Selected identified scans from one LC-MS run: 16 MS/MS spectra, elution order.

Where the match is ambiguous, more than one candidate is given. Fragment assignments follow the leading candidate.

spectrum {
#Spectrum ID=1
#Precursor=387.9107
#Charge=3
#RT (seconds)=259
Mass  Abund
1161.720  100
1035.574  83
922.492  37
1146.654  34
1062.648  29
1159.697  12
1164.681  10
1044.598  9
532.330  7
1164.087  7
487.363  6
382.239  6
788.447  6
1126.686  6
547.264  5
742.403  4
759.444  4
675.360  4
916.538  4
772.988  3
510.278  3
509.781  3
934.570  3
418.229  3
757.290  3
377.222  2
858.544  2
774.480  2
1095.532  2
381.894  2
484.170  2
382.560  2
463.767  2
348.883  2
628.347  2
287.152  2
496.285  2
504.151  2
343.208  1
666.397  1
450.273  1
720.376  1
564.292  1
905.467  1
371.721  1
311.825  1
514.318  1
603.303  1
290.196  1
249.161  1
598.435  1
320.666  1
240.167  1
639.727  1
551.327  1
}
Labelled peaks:
m/z 1161.720: p
m/z 487.363: y4
m/z 382.239: p-NH3^3+
m/z 788.447: b6
m/z 547.264: b4
m/z 675.360: b5
m/z 916.538: b7
m/z 858.544: y7
m/z 287.152: b2-NH3
m/z 598.435: y5-NH3
Best candidate: FRNEKLKKV
Confidence in the match: 90%
Mods: none
Calculated monoisotopic mass: 1160.7030 Da
Backbone bonds with an ion: 5 of 8
Residues the ladder does not order: F1-R2, N3-E4, K8-V9

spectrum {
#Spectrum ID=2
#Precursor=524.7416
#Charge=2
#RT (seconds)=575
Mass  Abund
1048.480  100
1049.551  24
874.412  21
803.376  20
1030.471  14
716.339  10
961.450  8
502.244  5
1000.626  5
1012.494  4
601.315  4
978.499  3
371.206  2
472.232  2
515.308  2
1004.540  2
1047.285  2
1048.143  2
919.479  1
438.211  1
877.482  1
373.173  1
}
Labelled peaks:
m/z 1048.480: p
m/z 874.412: y8
m/z 803.376: y7
m/z 716.339: y6
m/z 961.450: y9
m/z 502.244: y4
m/z 601.315: y5
m/z 371.206: y3
m/z 373.173: int ASDV
Best candidate: SSASDVMSHK
Confidence in the match: 99%
Mods: none
Calculated monoisotopic mass: 1047.4655 Da
Backbone bonds with an ion: 7 of 9
Residues the ladder does not order: S8-K10

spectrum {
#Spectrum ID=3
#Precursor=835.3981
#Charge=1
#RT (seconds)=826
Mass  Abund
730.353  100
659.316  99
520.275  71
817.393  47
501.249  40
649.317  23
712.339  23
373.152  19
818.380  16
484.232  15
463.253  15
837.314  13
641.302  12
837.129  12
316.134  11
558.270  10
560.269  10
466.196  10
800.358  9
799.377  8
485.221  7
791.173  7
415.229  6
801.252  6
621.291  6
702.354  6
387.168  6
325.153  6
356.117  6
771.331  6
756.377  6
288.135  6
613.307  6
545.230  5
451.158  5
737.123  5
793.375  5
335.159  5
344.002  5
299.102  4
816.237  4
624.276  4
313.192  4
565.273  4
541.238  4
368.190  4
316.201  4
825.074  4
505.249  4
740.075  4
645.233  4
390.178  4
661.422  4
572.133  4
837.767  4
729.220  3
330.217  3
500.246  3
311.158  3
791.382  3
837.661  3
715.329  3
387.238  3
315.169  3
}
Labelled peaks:
m/z 730.353: b7
m/z 659.316: b6
m/z 520.275: y6
m/z 817.393: p-H2O
m/z 501.249: b4
m/z 649.317: y7
m/z 712.339: b7-H2O
m/z 373.152: b3
m/z 818.380: p-NH3
m/z 463.253: y5
m/z 641.302: b6-H2O
m/z 316.134: b2
m/z 558.270: b5
m/z 702.354: a7
m/z 288.135: a2
m/z 335.159: y4
m/z 541.238: b5-NH3
m/z 315.169: int EGK
Best candidate: WEGKGTAS
Confidence in the match: 99%
Mods: none
Calculated monoisotopic mass: 834.3872 Da
Backbone bonds with an ion: 7 of 7
Residues the ladder does not order: none

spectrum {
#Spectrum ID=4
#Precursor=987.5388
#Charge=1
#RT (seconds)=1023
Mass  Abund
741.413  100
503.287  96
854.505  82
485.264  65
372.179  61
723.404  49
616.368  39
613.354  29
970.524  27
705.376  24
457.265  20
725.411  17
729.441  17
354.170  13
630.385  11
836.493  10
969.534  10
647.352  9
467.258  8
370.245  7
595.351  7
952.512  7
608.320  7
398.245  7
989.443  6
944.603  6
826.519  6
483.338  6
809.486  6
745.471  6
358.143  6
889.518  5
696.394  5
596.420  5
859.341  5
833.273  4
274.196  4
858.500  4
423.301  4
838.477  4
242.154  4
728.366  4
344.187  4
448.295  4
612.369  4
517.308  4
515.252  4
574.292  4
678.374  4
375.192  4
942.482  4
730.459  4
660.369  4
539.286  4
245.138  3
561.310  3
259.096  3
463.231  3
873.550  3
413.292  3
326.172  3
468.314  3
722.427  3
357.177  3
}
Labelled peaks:
m/z 741.413: b6
m/z 503.287: y4
m/z 854.505: b7
m/z 485.264: b4
m/z 372.179: b3
m/z 723.404: b6-H2O
m/z 616.368: y5
m/z 613.354: b5
m/z 970.524: p-NH3
m/z 457.265: a4
m/z 729.441: y6
m/z 836.493: b7-H2O
m/z 969.534: p-H2O
m/z 467.258: b4-H2O
m/z 370.245: int LKQ
m/z 595.351: b5-H2O
m/z 826.519: a7
m/z 483.338: int LLKQ
m/z 858.500: y7
m/z 242.154: int QL
m/z 344.187: a3
m/z 375.192: y3
m/z 259.096: b2
m/z 357.177: y3-H2O
Best candidate: EELLKQLD
Confidence in the match: 99%
Mods: none
Calculated monoisotopic mass: 986.5284 Da
Backbone bonds with an ion: 7 of 7
Residues the ladder does not order: none

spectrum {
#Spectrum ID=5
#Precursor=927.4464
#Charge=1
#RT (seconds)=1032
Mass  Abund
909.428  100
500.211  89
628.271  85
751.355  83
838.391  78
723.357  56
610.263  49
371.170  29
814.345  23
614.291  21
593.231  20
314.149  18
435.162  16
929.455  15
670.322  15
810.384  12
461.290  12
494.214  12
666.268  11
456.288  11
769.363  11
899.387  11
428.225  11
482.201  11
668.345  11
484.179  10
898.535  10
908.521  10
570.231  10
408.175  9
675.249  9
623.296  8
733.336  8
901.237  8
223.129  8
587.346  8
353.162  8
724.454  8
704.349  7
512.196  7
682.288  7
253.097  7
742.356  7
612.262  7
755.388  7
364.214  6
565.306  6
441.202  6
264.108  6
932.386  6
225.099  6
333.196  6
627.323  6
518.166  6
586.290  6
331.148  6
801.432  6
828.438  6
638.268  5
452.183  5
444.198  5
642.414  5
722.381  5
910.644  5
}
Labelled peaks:
m/z 909.428: p-H2O
m/z 500.211: y5
m/z 628.271: y6
m/z 751.355: b6
m/z 838.391: b7
m/z 723.357: a6
m/z 610.263: y6-H2O
m/z 371.170: y4
m/z 814.345: y7
m/z 614.291: b5
m/z 314.149: y3
m/z 810.384: a7
m/z 428.225: b3
m/z 482.201: y5-H2O
m/z 733.336: b6-H2O
m/z 353.162: y4-H2O
m/z 225.099: int HS
Best candidate: LWQEGHSA
Confidence in the match: 99%
Mods: none
Calculated monoisotopic mass: 926.4246 Da
Backbone bonds with an ion: 7 of 7
Residues the ladder does not order: none

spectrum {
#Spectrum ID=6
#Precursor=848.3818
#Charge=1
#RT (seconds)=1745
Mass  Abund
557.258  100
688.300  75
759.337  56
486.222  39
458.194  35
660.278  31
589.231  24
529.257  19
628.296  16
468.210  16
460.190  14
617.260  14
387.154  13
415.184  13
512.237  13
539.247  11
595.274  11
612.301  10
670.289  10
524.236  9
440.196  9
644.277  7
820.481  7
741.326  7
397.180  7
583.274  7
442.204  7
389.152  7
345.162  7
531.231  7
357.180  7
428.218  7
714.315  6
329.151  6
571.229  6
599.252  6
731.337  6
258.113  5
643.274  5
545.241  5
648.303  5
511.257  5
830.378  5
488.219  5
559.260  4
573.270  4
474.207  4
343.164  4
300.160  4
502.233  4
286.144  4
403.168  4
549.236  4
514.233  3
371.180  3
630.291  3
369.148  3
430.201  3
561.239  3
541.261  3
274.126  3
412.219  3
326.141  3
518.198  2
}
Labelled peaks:
m/z 557.258: b6
m/z 688.300: b7
m/z 759.337: b8
m/z 486.222: b5
m/z 529.257: a6
m/z 468.210: b5-H2O
m/z 415.184: b4
m/z 539.247: b6-H2O
m/z 670.289: b7-H2O
m/z 741.326: b8-H2O
m/z 389.152: int DAAM
m/z 345.162: y4-H2O
m/z 531.231: y6-H2O
m/z 357.180: int VDAA
m/z 731.337: a8
m/z 258.113: int DAA
m/z 648.303: y7
m/z 830.378: p-H2O
m/z 300.160: b3
m/z 286.144: int VDA
m/z 549.236: y6
m/z 630.291: y7-H2O
m/z 274.126: y3-H2O
Best candidate: AEVDAAMAA
Confidence in the match: 99%
Mods: none
Calculated monoisotopic mass: 847.3746 Da
Backbone bonds with an ion: 7 of 8
Residues the ladder does not order: A1-E2

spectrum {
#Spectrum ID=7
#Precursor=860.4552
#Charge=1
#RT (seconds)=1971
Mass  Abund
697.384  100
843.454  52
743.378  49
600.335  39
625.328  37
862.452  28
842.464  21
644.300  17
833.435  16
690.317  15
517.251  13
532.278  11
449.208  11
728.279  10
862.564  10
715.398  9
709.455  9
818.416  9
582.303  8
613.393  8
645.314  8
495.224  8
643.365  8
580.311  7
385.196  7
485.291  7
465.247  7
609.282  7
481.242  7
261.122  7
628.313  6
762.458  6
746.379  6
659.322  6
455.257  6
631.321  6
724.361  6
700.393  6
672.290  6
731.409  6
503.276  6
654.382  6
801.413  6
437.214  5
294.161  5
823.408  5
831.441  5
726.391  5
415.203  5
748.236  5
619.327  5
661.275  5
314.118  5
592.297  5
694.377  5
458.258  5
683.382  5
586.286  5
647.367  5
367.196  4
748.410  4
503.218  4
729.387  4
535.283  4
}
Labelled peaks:
m/z 697.384: y7
m/z 743.378: b7
m/z 600.335: y6
m/z 644.300: b6
m/z 582.303: y6-H2O
m/z 645.314: b6 isotope
m/z 580.311: int PPGTQV
m/z 481.242: int PPGTQ
m/z 261.122: b2
m/z 503.276: y5
m/z 415.203: b4
Best candidate: YPPGTQVV
Confidence in the match: 99%
Mods: none
Calculated monoisotopic mass: 859.4440 Da
Backbone bonds with an ion: 6 of 7
Residues the ladder does not order: T5-Q6

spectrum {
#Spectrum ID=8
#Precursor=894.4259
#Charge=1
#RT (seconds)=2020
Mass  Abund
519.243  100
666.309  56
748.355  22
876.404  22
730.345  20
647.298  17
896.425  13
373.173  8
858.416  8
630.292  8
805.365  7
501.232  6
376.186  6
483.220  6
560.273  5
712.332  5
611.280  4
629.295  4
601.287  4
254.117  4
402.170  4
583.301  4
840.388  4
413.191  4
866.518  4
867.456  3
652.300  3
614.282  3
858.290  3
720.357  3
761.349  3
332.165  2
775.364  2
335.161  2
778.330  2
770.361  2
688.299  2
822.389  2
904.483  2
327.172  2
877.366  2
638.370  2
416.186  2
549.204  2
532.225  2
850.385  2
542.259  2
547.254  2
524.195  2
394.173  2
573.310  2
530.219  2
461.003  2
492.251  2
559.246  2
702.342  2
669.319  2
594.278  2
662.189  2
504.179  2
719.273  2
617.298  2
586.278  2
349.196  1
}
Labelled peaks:
m/z 519.243: y6
m/z 666.309: y7
m/z 748.355: b7
m/z 876.404: p-H2O
m/z 730.345: b7-H2O
m/z 647.298: b6
m/z 373.173: int PSST
m/z 805.365: b8
m/z 501.232: y6-H2O
m/z 376.186: b3
m/z 560.273: b5
m/z 629.295: b6-H2O
m/z 720.357: a7
m/z 332.165: int FPS
m/z 335.161: y4
m/z 542.259: b5-H2O
Best candidate: VEFPSSTGA
Confidence in the match: 99%
Mods: none
Calculated monoisotopic mass: 893.4131 Da
Backbone bonds with an ion: 6 of 8
Residues the ladder does not order: V1-E2, P4-S5

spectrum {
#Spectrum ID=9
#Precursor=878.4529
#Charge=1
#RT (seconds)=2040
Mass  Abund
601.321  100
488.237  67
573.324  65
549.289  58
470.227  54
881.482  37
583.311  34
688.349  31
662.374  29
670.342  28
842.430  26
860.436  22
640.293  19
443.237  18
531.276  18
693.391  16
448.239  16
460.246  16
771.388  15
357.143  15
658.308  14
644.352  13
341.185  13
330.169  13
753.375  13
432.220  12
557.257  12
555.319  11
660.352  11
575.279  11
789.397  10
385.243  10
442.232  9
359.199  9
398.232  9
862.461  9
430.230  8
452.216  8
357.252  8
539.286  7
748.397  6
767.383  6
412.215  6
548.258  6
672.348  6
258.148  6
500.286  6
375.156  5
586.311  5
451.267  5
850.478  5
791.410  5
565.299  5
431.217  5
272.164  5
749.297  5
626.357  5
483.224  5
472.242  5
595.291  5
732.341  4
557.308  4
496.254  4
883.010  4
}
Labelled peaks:
m/z 601.321: b6
m/z 488.237: b5
m/z 573.324: a6
m/z 549.289: y6
m/z 470.227: b5-H2O
m/z 583.311: b6-H2O
m/z 688.349: b7
m/z 662.374: y7
m/z 670.342: b7-H2O
m/z 860.436: p-H2O
m/z 531.276: y6-H2O
m/z 448.239: y5
m/z 460.246: a5
m/z 771.388: b8-H2O
m/z 644.352: y7-H2O
m/z 330.169: b3
m/z 660.352: a7
m/z 789.397: b8
m/z 385.243: int ITGL
m/z 359.199: int TGLS
m/z 430.230: y5-H2O
m/z 258.148: int GLS
m/z 791.410: y8
m/z 431.217: b4
m/z 272.164: int ITG
Best candidate: SEITGLSTA
Confidence in the match: 99%
Mods: none
Calculated monoisotopic mass: 877.4393 Da
Backbone bonds with an ion: 8 of 8
Residues the ladder does not order: none

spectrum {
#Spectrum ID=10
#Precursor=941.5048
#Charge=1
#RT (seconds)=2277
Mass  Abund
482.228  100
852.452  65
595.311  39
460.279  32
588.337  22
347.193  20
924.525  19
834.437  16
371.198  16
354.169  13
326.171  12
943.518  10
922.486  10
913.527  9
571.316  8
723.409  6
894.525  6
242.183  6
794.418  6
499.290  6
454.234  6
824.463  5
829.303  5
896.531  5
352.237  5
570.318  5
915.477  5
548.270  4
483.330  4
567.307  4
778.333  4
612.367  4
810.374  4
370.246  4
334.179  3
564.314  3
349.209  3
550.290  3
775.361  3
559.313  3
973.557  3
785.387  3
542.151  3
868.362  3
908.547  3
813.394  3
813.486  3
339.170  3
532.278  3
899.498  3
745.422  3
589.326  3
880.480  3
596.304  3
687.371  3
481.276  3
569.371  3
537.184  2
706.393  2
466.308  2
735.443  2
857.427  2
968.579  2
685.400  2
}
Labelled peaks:
m/z 482.228: b4
m/z 852.452: b7
m/z 595.311: b5
m/z 460.279: y4
m/z 588.337: y5
m/z 347.193: y3
m/z 834.437: b7-H2O
m/z 371.198: int EIQ
m/z 354.169: b3
m/z 326.171: a3
m/z 571.316: y5-NH3
m/z 723.409: b6
m/z 242.183: int LK
m/z 499.290: int QLKE
m/z 454.234: a4
m/z 824.463: a7
m/z 483.330: int IQLK
m/z 370.246: int QLK
m/z 596.304: b5 isotope
Best candidate: [-17.0265]-QEIQLKEA
Confidence in the match: 99%
Mods: cyclisation to pyroglutamate on the N-terminus
Calculated monoisotopic mass: 940.4866 Da
Backbone bonds with an ion: 5 of 7
Residues the ladder does not order: Q1-I3

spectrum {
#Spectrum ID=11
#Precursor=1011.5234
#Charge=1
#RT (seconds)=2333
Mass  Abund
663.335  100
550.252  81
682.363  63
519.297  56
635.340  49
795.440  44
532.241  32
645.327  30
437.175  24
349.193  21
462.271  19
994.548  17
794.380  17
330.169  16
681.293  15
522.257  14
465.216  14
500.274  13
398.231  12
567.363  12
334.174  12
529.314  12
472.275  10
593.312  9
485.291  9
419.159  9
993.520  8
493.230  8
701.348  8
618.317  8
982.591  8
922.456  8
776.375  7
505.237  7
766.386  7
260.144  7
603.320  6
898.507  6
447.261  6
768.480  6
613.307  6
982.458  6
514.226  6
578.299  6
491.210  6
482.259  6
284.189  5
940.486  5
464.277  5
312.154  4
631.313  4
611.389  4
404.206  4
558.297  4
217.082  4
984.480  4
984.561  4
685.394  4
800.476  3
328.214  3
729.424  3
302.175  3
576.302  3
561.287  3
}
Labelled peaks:
m/z 663.335: b6
m/z 550.252: b5
m/z 682.363: y6
m/z 519.297: y5
m/z 635.340: a6
m/z 795.440: y7
m/z 532.241: b5-H2O
m/z 645.327: b6-H2O
m/z 349.193: y3
m/z 462.271: y4
m/z 794.380: b7
m/z 330.169: b3
m/z 522.257: a5
m/z 465.216: int YGLM
m/z 334.174: int IYG
m/z 993.520: p-H2O
m/z 493.230: b4
m/z 922.456: b8
m/z 776.375: b7-H2O
m/z 766.386: a7
m/z 260.144: int MK
m/z 447.261: int IYGL
m/z 217.082: b2
m/z 302.175: a3
Best candidate: SEIYGLMKA
Confidence in the match: 99%
Mods: none
Calculated monoisotopic mass: 1010.5107 Da
Backbone bonds with an ion: 7 of 8
Residues the ladder does not order: S1-E2

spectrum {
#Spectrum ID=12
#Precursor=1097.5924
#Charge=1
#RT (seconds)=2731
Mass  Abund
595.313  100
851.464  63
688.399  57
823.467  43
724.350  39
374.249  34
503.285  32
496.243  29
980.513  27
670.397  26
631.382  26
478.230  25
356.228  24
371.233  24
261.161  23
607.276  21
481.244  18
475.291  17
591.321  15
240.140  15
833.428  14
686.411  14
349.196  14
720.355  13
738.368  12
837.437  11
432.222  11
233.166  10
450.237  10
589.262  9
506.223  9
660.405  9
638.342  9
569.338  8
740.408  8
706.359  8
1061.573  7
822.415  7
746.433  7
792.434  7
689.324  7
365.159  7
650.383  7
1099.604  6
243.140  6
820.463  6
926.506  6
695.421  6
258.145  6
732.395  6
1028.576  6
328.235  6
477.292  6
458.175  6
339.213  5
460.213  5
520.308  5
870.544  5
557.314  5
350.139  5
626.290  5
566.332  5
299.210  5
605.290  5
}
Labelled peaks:
m/z 595.313: y5
m/z 851.464: b7
m/z 688.399: b6
m/z 823.467: a7
m/z 724.350: y6
m/z 374.249: b3
m/z 503.285: b4
m/z 980.513: b8
m/z 670.397: b6-H2O
m/z 631.382: b5
m/z 478.230: int EKGY
m/z 371.233: int LEK
m/z 261.161: b2
m/z 475.291: a4
m/z 837.437: y7
m/z 233.166: a2
m/z 660.405: a6
m/z 258.145: int EK
m/z 350.139: int GYE
Best candidate: FLLEKGYEV
Confidence in the match: 99%
Mods: none
Calculated monoisotopic mass: 1096.5805 Da
Backbone bonds with an ion: 7 of 8
Residues the ladder does not order: F1-L2

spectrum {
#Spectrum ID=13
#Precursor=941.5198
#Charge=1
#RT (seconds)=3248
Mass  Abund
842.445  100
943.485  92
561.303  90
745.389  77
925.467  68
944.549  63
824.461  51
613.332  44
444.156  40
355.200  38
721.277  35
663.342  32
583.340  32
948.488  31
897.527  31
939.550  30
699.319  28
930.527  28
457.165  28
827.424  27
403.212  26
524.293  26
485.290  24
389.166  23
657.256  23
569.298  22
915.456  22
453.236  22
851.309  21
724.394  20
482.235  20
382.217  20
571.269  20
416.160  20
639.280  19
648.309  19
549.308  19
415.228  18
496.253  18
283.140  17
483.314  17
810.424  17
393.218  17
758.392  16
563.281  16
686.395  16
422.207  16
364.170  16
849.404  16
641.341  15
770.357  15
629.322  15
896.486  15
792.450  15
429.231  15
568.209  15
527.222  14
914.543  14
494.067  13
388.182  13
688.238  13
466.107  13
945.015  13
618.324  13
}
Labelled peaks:
m/z 842.445: y8
m/z 561.303: y5
m/z 745.389: y7
m/z 824.461: y8-H2O
m/z 663.342: b7
m/z 549.308: b6
m/z 283.140: int PAN
m/z 810.424: b8
m/z 393.218: y3
Best candidate: VPPSPANFI
Confidence in the match: 99%
Mods: none
Calculated monoisotopic mass: 940.5018 Da
Backbone bonds with an ion: 6 of 8
Residues the ladder does not order: P3-S4, P5-A6

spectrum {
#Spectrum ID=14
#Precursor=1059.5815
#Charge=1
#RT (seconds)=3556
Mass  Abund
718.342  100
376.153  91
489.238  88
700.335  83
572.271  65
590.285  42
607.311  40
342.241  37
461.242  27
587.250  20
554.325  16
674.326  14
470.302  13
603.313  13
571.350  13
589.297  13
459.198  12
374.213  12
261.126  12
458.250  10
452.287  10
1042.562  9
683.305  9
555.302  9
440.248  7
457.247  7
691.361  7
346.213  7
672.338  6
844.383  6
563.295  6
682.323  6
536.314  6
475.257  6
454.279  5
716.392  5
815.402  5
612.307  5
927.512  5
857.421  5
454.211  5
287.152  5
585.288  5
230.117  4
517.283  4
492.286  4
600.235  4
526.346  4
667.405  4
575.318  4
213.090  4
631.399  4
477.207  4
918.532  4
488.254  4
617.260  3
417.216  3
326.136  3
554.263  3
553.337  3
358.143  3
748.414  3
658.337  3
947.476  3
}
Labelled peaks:
m/z 718.342: b6
m/z 376.153: b3
m/z 489.238: b4
m/z 700.335: b6-H2O
m/z 572.271: b5-H2O
m/z 590.285: b5
m/z 342.241: y3
m/z 461.242: a4
m/z 554.325: y5-NH3
m/z 470.302: y4
m/z 603.313: int PYITQ
m/z 571.350: y5
m/z 374.213: int PYI
m/z 261.126: int PY
m/z 452.287: y4-H2O
m/z 1042.562: p-NH3
m/z 440.248: int ITQP
m/z 475.257: int PYIT
m/z 815.402: b7
m/z 927.512: y8-NH3
m/z 230.117: int TQ
m/z 667.405: y6-NH3
m/z 213.090: b2
m/z 553.337: y5-H2O
Best candidate: DPYITQPII
Confidence in the match: 99%
Mods: none
Calculated monoisotopic mass: 1058.5648 Da
Backbone bonds with an ion: 6 of 8
Residues the ladder does not order: D1-P2

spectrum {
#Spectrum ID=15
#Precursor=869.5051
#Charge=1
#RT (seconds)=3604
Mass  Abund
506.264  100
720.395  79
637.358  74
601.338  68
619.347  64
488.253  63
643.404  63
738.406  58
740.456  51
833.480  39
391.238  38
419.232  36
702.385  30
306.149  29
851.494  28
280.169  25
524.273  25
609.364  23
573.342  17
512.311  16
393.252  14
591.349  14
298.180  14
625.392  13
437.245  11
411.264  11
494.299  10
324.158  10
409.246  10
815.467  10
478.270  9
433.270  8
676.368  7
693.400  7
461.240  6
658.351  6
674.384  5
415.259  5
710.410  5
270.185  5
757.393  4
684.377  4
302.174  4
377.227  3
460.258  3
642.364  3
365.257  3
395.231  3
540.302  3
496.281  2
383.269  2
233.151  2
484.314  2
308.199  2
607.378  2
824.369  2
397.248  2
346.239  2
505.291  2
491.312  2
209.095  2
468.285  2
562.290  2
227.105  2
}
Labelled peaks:
m/z 506.264: b5-H2O
m/z 720.395: b7-H2O
m/z 637.358: b6
m/z 619.347: b6-H2O
m/z 643.404: y6
m/z 738.406: b7
m/z 740.456: y7
m/z 419.232: b4-H2O
m/z 851.494: p-H2O
m/z 280.169: int PLS-H2O
m/z 524.273: b5
m/z 609.364: a6
m/z 512.311: int PLSLT
m/z 298.180: int PLS
m/z 625.392: y6-H2O
m/z 437.245: b4
m/z 411.264: int PLSL
m/z 324.158: b3
m/z 409.246: a4
m/z 433.270: y4
m/z 415.259: y4-H2O
m/z 710.410: a7
m/z 302.174: int SLT
m/z 395.231: int PPLS
m/z 496.281: a5
m/z 233.151: y2
m/z 308.199: int PPL
m/z 346.239: y3
m/z 227.105: b2
Best candidate: EPPLSLTI
Confidence in the match: 99%
Mods: none
Calculated monoisotopic mass: 868.4906 Da
Backbone bonds with an ion: 7 of 7
Residues the ladder does not order: none

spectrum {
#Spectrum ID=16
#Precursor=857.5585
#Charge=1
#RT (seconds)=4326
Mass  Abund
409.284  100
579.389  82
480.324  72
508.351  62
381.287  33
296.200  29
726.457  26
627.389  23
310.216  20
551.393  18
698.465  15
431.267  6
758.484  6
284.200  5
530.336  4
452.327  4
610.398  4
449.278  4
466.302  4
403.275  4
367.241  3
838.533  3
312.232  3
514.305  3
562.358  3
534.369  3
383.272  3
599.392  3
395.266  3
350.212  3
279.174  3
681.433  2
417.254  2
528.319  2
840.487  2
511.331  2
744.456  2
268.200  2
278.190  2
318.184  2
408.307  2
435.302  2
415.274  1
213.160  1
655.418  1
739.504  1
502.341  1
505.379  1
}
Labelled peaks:
m/z 409.284: b4
m/z 579.389: b6
m/z 480.324: int PVIVA
m/z 508.351: b5
m/z 381.287: a4
m/z 296.200: b3
m/z 726.457: b7
m/z 627.389: int PVIVAF
m/z 310.216: int PVI
m/z 551.393: a6
m/z 698.465: a7
m/z 431.267: y4-H2O
m/z 758.484: y7
m/z 284.200: int IVA
m/z 449.278: y4
m/z 312.232: int VIV
m/z 562.358: y5
m/z 383.272: int VIVA
m/z 350.212: y3
m/z 279.174: y2
m/z 268.200: a3
m/z 318.184: int VAF
m/z 213.160: int VI
Best candidate: VPVIVAFI
Confidence in the match: 99%
Mods: none
Calculated monoisotopic mass: 856.5422 Da
Backbone bonds with an ion: 6 of 7
Residues the ladder does not order: P2-V3

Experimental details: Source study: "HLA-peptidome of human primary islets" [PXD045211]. Species of origin: Homo sapiens. Sample conditions: material: pancreatic islets; clinical group: non-diabetic donor; treatment: none (untreated); extract: HLA class I-bound peptides (W6/32 immunoprecipitation). Note that the peptides were measured with no protease digestion. Acquisition instrument: timsTOF SCP.